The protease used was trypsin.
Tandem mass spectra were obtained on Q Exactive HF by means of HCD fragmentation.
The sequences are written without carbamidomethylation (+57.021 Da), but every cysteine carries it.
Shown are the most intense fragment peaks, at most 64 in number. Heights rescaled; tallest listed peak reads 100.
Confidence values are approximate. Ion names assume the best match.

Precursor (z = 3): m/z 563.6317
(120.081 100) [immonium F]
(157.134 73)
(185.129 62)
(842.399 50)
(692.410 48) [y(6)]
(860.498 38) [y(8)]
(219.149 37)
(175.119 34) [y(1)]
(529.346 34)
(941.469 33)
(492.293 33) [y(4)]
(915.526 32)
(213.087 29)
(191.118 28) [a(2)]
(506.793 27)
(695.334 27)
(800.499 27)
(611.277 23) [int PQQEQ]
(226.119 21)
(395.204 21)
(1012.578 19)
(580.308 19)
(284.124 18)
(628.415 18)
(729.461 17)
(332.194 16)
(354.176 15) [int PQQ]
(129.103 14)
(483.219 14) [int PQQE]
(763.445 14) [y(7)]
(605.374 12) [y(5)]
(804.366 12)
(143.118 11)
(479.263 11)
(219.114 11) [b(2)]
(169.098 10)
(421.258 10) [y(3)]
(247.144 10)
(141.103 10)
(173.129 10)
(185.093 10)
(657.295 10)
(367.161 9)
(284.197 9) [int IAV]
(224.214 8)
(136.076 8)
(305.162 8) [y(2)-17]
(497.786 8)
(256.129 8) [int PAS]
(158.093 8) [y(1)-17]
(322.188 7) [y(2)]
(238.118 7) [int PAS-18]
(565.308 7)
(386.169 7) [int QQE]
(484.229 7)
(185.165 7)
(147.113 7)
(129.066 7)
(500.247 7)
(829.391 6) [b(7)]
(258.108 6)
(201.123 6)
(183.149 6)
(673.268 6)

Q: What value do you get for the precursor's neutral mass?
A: A neutral mass of 1687.873 Da follows from (m/z − 1.00728) × 3.

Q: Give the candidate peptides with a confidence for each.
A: AFPQQEQPASIAVFR
Confidence: 0.99

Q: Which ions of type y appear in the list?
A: y1, y2, y3, y4, y5, y6, y7 and y8.